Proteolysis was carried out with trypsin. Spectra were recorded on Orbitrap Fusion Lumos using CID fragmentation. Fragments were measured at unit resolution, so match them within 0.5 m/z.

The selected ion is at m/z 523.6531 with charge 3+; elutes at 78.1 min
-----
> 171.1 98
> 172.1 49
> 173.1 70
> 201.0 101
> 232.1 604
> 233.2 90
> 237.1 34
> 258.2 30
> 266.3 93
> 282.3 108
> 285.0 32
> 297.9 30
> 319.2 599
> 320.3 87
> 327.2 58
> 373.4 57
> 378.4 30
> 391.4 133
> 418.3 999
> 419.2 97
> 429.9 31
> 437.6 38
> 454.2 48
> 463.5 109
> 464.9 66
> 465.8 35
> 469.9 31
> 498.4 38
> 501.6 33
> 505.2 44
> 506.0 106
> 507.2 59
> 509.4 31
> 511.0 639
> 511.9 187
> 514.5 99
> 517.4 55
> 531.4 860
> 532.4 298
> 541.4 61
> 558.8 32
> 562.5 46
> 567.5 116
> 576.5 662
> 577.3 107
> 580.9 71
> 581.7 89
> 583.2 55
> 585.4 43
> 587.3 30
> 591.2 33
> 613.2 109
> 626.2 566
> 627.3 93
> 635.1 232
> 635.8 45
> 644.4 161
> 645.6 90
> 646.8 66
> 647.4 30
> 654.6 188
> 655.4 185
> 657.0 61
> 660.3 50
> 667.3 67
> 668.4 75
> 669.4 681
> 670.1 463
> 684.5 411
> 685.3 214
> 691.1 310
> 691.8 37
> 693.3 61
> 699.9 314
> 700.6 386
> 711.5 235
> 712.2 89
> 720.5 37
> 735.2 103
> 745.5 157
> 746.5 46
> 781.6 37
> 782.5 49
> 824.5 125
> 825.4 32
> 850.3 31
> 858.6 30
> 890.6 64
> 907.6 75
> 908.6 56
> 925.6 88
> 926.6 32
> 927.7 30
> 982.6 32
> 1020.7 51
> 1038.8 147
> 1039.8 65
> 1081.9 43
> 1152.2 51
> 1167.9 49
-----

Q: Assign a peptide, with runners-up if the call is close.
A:
- AVSSPVGLLTLIVSGR: 0.99

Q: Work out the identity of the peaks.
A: y2 at 232.1 | y3 at 319.2 | y4 at 418.3 | y5 at 531.4 | y5^2 at 266.3 | y6 at 644.4 | y7 at 745.5 | y8 at 858.6 | y8^2 at 429.9 | y12^2 at 613.2 | y14^2 at 699.9 | b2 at 171.1 | b3 at 258.2 | b6 at 541.4 | b8 at 711.5 | b9 at 824.5 | b10 at 925.6 | b10^2 at 463.5 | b11 at 1038.8 | b12^2 at 576.5 | b13^2 at 626.2 | b14^2 at 669.4 | y10-18^2 at 506.0 | y14-18^2 at 691.1 | b4-18 at 327.2 | b10-18 at 907.6 | b11-18 at 1020.7 | b11-18^2 at 511.0 | b12-18^2 at 567.5 | y4 isotope at 419.2 | y5 isotope at 532.4 | y7 isotope at 746.5 | b9 isotope at 825.4 | b10 isotope at 926.6 | b11 isotope at 1039.8

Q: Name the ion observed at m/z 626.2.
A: The annotation at m/z 626.2 is b13^2, which stands for the first 13 residues (AVSSPVGLLTLIV), charge 2+.

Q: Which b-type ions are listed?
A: b2, b3, b6, b8, b9, b10, b11, b12, b13 and b14.

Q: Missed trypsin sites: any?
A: Count: 0.

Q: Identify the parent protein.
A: methylated-DNA--[protein]-cysteine S-methyltransferase (H641_05756, U1FBI7), residues 6 to 21.